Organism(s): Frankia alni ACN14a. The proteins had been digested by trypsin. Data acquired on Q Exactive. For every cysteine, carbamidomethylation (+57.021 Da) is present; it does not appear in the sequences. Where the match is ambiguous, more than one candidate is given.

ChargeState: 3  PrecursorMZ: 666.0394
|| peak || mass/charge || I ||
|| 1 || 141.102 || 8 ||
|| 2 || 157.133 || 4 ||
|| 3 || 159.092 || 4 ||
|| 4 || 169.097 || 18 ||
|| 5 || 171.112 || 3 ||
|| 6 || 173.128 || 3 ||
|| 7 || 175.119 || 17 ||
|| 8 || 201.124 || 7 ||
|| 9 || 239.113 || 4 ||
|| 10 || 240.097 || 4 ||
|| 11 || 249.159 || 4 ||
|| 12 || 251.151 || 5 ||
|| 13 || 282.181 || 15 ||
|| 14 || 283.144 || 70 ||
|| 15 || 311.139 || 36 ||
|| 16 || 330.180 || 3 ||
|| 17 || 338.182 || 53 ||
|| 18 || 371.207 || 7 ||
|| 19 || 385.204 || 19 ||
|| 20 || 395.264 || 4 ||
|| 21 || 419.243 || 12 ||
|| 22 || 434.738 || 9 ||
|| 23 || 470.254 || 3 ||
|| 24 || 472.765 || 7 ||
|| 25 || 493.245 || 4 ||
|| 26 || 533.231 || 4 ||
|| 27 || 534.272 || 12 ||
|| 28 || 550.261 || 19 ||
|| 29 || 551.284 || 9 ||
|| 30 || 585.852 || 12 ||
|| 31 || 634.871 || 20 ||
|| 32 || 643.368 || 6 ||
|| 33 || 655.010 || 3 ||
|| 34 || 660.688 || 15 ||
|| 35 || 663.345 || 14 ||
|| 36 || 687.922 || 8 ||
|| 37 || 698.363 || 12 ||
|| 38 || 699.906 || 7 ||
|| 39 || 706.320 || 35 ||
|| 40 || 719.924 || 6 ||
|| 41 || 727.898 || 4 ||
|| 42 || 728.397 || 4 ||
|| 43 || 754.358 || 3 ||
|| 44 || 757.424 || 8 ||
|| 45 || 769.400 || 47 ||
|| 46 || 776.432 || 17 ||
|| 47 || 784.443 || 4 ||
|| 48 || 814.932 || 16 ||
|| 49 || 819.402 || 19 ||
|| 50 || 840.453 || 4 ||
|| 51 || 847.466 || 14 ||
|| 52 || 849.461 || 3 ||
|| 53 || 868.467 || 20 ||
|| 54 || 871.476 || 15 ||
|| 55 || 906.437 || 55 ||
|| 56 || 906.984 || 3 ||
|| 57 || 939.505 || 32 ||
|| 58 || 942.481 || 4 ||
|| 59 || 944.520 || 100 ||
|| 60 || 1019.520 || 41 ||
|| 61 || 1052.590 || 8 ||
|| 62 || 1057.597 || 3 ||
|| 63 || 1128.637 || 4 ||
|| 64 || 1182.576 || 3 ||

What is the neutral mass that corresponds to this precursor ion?
Mass (neutral) 1995.096 Da, computed as (m/z − 1.00728) × 3.

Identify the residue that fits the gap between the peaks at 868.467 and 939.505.
A gap of 71.038 fits alanine (A), residue mass 71.037.

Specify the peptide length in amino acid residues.
19 residues.

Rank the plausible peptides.
LHSGGVFAVALPAILPDYR (99%)

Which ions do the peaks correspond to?
* 141.102 = internal PA-CO
* 169.097 = internal PA
* 171.112 = internal AV
* 175.119 = y1
* 251.151 = b2
* 282.181 = internal ALP
* 338.182 = b3
* 385.204 = b8^2
* 395.264 = internal LPAI
* 434.738 = b9^2
* 470.254 = b10^2
* 472.765 = y8^2
* 533.231 = y4-NH3
* 550.261 = y4
* 663.345 = y5
* 698.363 = b7
* 769.400 = b8
* 776.432 = y6
* 847.466 = y7
* 868.467 = b9
* 939.505 = b10
* 944.520 = y8
* 1052.590 = b11
* 1057.597 = y9
* 1128.637 = y10

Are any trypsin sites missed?
It has none.

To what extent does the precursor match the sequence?
+1.1 ppm, based on a calculated m/z of 666.0387.